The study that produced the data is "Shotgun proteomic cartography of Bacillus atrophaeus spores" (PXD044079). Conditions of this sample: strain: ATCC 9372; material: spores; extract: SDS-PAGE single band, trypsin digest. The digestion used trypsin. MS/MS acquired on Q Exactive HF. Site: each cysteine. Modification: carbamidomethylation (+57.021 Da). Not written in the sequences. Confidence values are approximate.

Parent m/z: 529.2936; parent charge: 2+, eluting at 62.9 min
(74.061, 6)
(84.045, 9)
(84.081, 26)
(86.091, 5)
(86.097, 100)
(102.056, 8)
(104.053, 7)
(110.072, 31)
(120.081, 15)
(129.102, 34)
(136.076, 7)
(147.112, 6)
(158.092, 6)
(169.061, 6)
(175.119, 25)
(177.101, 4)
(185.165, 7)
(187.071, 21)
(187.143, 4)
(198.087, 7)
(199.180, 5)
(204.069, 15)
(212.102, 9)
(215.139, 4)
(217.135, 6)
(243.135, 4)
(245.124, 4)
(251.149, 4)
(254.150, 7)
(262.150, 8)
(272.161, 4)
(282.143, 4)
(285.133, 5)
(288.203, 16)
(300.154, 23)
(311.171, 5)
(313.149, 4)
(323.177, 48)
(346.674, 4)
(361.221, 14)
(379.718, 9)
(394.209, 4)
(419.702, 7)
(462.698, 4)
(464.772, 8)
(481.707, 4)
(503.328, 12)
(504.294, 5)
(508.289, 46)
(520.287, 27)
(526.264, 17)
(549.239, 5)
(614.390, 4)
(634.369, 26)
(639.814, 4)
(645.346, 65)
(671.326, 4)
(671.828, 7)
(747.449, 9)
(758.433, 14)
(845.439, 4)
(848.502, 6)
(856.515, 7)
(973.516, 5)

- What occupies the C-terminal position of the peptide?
  Arginine, symbol R.

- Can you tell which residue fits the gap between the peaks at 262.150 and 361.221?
  The peaks are 99.071 apart, matching valine (V) with residue mass 99.068.

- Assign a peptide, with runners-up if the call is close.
  EGLIHFVSR
P(correct): 0.99

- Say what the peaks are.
  86.097 Imm-L/I | 645.346 y5 | 323.177 y5++ | 508.289 y4 | 110.072 Imm-H | 520.287 parent-H2O++ | 175.119 y1 | 300.154 b3 | 187.071 b2 | 120.081 Imm-F | 361.221 y3 | 758.433 y6 | 379.718 y6++ | 84.045 Imm-E-H2O | 464.772 y8++ | 262.150 y2 | 102.056 a1 | 158.092 y1-NH3 | 169.061 b2-H2O | 285.133 int HF | 272.161 a3 | 245.124 y2-NH3 | 282.143 b3-H2O | 251.149 int IH